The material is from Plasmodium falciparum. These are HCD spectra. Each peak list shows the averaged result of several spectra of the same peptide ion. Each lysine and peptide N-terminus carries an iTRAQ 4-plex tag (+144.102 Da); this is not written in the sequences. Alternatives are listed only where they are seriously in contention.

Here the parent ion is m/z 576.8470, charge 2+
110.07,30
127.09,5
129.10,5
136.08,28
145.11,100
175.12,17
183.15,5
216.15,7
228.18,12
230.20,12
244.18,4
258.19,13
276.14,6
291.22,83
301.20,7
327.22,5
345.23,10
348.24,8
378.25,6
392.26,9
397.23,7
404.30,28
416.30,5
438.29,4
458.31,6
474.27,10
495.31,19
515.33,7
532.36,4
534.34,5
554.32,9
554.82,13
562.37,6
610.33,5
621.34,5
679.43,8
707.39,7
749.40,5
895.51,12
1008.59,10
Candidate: ISEFQLK
Posterior probability: 99%
Molecular formula: C48[13C]6H89N11[15N]2O14; Theoretical neutral mass: 1151.6794 Da; Share of listed intensity explained: 55%; Cleavages seen: 6 of 6; Order taken from the database: none
Identified fragments:
110.07,30 = unassigned
127.09,5 = unassigned
129.10,5 = unassigned
136.08,28 = unassigned
145.11,100 = cleaved tag
175.12,17 = unassigned
183.15,5 = unassigned
216.15,7 = unassigned
228.18,12 = unassigned
230.20,12 = a1
244.18,4 = unassigned
258.19,13 = b1
276.14,6 = unassigned
291.22,83 = y1
301.20,7 = unassigned
327.22,5 = b2-H2O
345.23,10 = b2
348.24,8 = unassigned
378.25,6 = unassigned
392.26,9 = unassigned
397.23,7 = unassigned
404.30,28 = y2
416.30,5 = unassigned
438.29,4 = unassigned
458.31,6 = unassigned
474.27,10 = b3
495.31,19 = unassigned
515.33,7 = y3-NH3
532.36,4 = y3
534.34,5 = unassigned
554.32,9 = unassigned
554.82,13 = unassigned
562.37,6 = unassigned
610.33,5 = unassigned
621.34,5 = b4
679.43,8 = y4
707.39,7 = unassigned
749.40,5 = b5
895.51,12 = y6
1008.59,10 = unassigned